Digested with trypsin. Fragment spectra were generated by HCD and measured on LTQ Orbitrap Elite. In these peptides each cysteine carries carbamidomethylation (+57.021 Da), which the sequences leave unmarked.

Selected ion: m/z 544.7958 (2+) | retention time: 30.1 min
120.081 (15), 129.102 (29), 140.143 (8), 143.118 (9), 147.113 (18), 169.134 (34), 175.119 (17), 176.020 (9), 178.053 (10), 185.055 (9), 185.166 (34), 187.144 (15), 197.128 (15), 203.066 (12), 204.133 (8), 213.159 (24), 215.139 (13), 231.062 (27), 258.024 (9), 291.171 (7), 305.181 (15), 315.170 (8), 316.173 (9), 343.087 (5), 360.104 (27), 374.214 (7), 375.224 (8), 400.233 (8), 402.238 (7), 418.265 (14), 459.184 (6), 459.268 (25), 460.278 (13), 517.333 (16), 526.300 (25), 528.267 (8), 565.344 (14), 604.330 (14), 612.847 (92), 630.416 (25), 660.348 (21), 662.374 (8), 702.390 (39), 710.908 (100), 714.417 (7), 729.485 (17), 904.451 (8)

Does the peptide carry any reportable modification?
None.

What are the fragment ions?
147.11 → y(1)
204.13 → y(2)
305.18 → y(3)
418.27 → y(4)
517.33 → y(5)
630.42 → y(6)
729.49 → y(7)
231.06 → b(2)
360.10 → b(3)
129.10 → y(1)-H2O
203.07 → a(2)

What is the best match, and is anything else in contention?
DDEVIVITGK
Est. probability: 99%

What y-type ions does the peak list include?
y1, y2, y3, y4, y5, y6 and y7.

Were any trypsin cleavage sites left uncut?
The peptide contains none.

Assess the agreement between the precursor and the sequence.
Theory gives m/z 544.7953; the error is then +0.9 ppm.